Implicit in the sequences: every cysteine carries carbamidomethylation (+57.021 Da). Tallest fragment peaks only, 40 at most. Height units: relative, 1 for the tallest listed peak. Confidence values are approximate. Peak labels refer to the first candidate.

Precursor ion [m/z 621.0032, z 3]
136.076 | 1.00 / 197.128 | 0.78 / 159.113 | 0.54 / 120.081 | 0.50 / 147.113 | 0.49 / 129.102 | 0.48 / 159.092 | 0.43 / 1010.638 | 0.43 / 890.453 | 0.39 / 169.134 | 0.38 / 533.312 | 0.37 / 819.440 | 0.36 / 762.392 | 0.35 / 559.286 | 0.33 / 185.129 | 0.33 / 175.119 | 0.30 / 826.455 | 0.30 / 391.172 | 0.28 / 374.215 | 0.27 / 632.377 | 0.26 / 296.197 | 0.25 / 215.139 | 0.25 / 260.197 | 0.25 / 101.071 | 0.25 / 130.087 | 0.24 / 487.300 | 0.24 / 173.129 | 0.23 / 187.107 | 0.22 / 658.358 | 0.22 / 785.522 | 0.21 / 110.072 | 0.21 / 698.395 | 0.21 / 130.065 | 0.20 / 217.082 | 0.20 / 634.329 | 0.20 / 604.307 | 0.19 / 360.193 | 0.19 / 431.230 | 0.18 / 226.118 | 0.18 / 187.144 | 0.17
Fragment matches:
Imm-Q: 101.071
Imm-Y: 136.076
y1: 175.119
a2: 187.144
b2-H2O: 197.128
b2: 215.139
b3-H2O: 296.197
int PVY: 360.193
y3: 374.215
int PVYA: 431.230
y4: 487.300
y9++: 559.286
y5: 634.329
int PVYAQV: 658.358
y6-CH4SO: 698.395
y6: 762.392
y7-CH4SO: 826.455
y7: 890.453
Sequence: LTVPVYAQVQQM[Oxidation]LAQR (prob. 0.99)
Molecular formula: C82H137N23O24S
Mass error: -2.7 ppm
Bonds covered: 8 of 15
Precursor neutral mass: 1859.988 Da
Order not fixed by the main ion series: L1-T2, V3-A7, Q8-V9, A14-Q15

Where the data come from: The protein sample was treated with trypsin for digestion. Fragments with a clear isotope pattern were recalculated as singly charged ions.